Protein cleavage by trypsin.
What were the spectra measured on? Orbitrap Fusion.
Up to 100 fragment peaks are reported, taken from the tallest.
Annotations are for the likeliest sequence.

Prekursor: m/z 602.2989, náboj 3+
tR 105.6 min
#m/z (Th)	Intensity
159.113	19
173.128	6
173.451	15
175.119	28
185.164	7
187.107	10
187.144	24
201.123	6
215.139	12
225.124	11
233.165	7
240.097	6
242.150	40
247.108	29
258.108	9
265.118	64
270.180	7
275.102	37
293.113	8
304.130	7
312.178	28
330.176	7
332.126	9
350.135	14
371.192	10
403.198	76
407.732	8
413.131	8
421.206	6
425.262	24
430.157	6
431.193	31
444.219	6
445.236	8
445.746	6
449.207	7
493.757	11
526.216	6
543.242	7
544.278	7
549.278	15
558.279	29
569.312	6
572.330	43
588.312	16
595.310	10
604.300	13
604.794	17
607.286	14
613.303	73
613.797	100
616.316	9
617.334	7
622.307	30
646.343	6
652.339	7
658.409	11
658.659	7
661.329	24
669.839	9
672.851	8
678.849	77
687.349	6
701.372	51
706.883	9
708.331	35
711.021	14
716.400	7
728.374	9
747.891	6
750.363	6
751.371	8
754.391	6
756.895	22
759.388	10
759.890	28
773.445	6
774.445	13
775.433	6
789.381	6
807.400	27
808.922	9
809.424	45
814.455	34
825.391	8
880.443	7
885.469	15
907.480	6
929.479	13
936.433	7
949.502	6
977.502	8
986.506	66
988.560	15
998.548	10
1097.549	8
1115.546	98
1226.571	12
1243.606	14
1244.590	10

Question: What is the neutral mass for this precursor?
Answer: Neutral mass: 1803.875 Da; formula: (m/z − 1.00728) × 3.

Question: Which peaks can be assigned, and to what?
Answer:
ion	m/z
y1 +R	175.119
y2 +H	312.178
y3 +L	425.262
y4 +F	572.330
y5 +E	701.372
y6 +I	814.455
y6²⁺	407.732
y7 +D	929.479
y8 +G	986.506
y8²⁺	493.757
y9 +E	1115.546
y9²⁺	558.279
y10 +Q	1243.606
y10²⁺	622.307
y11²⁺ +I	678.849
y13²⁺ +GV	756.895
b2 +EY	293.113
b3 +G	350.135
b4 +V	449.207
y9-H2O²⁺	549.278
y10-NH3	1226.571
y10-H2O²⁺	613.303
y10-NH3²⁺	613.797
y11-H2O²⁺	669.839
y13-H2O²⁺	747.891
b2-H2O	275.102
b3-H2O	332.126
b4-H2O	431.193
b5-H2O	544.278
a2	265.118
a4	421.206
internal QE-H2O	240.097
internal IQ	242.150
internal QE	258.108
internal GVI	270.180
internal IQE	371.192
internal QEGD	430.157

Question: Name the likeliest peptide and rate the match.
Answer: EYGVIQEGDIEFLHR (99%)

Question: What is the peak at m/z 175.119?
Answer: The ion observed at m/z 175.119 is y1. It represents the last residue (R), charge 1+.

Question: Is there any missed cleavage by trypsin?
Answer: There are none.

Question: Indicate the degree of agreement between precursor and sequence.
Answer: With a calculated m/z of 602.3003, the error comes to -2.4 ppm.